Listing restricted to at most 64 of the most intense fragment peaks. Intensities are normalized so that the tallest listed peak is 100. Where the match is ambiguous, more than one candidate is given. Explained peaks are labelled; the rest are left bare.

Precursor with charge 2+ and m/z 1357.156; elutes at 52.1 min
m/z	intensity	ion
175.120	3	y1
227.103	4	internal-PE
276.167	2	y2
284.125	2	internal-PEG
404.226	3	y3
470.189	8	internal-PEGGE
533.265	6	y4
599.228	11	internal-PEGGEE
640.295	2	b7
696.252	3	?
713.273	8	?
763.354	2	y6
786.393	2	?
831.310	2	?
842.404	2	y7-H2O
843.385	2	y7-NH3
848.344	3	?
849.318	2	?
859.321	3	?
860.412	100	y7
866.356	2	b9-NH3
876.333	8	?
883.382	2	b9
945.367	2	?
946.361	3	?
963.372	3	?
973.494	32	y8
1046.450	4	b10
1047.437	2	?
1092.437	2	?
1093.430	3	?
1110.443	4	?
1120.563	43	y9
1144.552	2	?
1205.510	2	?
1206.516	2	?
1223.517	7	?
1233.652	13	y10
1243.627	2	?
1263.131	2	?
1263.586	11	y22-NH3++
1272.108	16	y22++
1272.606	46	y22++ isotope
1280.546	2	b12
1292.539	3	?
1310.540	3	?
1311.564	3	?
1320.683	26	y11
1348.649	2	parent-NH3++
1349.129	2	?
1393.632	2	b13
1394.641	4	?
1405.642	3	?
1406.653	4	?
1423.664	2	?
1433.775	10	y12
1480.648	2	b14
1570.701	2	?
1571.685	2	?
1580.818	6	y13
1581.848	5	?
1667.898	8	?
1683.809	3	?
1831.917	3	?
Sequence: AVPEGGEENYSFLSIFLPTEEQTR (confidence 99%)
PTMs: none; Theoretical neutral mass: 2712.2919 Da; Backbone bonds with an ion: 16 of 23; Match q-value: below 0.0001; Protein: Glutamine--scyllo-inositol transaminase (Celly_3038, F0RDB3); Protein positions: 279-302; Protein's organism: Cellulophaga lytica; Neutral mass: 2712.297 Da

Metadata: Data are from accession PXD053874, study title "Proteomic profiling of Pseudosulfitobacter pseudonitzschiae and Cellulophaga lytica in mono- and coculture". Species listed for the study: Cellulophaga lytica and Pseudosulfitobacter pseudonitzschiae. Experimental condition: material: cells from agar colonies; medium: RMAR agar (1.2% agar). Proteins were subjected to digestion with trypsin. Recorded with HCD fragmentation (instrument: Orbitrap Exploris 480).